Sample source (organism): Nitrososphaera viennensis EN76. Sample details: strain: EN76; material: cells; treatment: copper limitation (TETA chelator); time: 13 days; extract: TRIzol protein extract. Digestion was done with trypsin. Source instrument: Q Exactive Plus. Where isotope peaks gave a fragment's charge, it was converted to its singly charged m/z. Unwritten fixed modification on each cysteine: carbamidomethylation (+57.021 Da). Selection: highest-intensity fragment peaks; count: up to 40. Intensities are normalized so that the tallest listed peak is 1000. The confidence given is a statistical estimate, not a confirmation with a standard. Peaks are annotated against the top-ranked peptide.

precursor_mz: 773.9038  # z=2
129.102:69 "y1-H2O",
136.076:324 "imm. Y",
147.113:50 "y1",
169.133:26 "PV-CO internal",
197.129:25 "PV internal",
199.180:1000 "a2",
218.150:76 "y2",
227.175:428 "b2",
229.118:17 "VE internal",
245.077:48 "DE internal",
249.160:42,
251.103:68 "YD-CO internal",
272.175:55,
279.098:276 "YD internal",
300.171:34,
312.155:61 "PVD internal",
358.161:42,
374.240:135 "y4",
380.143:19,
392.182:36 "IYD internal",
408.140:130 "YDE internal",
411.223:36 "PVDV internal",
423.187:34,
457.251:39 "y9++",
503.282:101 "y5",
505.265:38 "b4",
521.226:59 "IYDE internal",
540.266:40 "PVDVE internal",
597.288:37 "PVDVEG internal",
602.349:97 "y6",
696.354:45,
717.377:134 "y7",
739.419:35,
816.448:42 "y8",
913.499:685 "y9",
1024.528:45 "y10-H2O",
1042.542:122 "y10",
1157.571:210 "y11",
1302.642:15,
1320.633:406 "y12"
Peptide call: LIYDEPVDVEGVAK, probability 0.99
Mods: none; Cleavages seen: 11 of 13; From protein: Proteasome subunit alpha (psmA1, A0A060HMB0); Species: Nitrososphaera viennensis; Precursor neutral mass: 1545.793 Da